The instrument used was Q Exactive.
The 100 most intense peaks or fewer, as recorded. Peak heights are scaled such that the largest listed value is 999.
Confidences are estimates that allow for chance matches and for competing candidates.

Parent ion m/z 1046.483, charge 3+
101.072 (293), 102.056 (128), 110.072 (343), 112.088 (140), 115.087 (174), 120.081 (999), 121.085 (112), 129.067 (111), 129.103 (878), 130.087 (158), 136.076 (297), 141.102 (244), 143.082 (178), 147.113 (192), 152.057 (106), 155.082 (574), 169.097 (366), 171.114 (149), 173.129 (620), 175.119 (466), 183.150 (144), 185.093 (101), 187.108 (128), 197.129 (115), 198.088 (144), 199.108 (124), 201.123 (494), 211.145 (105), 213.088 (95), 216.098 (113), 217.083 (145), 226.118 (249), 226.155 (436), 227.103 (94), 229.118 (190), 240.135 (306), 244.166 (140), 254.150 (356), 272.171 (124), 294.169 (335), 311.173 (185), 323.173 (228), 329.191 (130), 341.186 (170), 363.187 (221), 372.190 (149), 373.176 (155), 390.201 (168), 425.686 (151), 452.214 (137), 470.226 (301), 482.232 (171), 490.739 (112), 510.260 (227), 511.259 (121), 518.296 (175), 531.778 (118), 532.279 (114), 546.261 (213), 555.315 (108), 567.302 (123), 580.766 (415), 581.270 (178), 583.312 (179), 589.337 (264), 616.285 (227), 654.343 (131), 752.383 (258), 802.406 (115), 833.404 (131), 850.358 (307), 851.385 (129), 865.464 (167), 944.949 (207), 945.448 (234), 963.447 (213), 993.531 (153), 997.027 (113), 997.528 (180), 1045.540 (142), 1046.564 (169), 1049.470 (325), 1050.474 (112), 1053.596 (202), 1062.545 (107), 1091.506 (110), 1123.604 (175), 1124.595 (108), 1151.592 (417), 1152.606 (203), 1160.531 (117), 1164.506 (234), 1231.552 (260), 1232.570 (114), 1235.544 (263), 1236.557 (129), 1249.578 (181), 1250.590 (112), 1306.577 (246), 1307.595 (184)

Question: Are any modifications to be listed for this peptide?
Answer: Yes, it bears phosphorylation on S3.

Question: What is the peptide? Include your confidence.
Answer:
  RHS[+79.9663]FLELQSAPGVSELAADSEEDAKQDK | secure

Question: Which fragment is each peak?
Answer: {"120.081": "Imm-F", "129.103": "y1-H2O", "155.082": "PG internal", "1151.592": "b10-H3PO4", "580.766": "b9-H2O^2", "169.097": "AP internal", "254.150": "PGV internal", "110.072": "Imm-H", "294.169": "b2", "1049.470": "y9", "850.358": "b6", "470.226": "PGVSE internal", "101.072": "Imm-Q", "589.337": "y5", "1235.544": "y11", "1231.552": "b10-H2O", "752.383": "b6-H3PO4", "226.118": "APG internal", "1306.577": "y12", "141.102": "AP-CO internal", "1164.506": "y10", "945.448": "y18^2 iso1", "616.285": "b10-H2O^2", "510.260": "b4-H3PO4", "363.187": "b3-H3PO4", "963.447": "b7", "546.261": "b8^2", "944.949": "y18^2", "1152.606": "b10-H3PO4 iso1", "147.113": "y1", "1307.595": "y12 iso1", "1249.578": "b10", "583.312": "PGVSEL internal", "581.270": "b9-H2O^2 iso1", "143.082": "AA internal", "518.296": "y4", "115.087": "AA-CO internal", "482.232": "b7^2", "341.186": "PGVS internal", "390.201": "y3", "865.464": "b7-H3PO4", "130.087": "y1-NH3", "373.176": "y3-NH3", "993.531": "b8-H3PO4", "425.686": "b6^2", "372.190": "y3-H2O", "217.083": "SE internal", "198.088": "QS-H2O internal", "112.088": "Imm-R-NH3", "833.404": "y7", "1236.557": "y11 iso1", "851.385": "b15-NH3^2", "102.056": "Imm-E", "187.108": "VS internal", "511.259": "b4-H3PO4 iso1", "1160.531": "b9-H2O", "1232.570": "b10-NH3", "216.098": "QS internal", "1050.474": "y9 iso1", "121.085": "Imm-F iso1", "1250.590": "b10 iso1", "1091.506": "b8"}

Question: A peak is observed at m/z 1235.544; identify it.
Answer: The ion at m/z 1235.544 is y11, corresponding to the last 11 residues (ADSEEDAKQDK), charge 1+.

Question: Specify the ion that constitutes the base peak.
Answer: m/z 120.081 = Imm-F; the immonium ion of phenylalanine.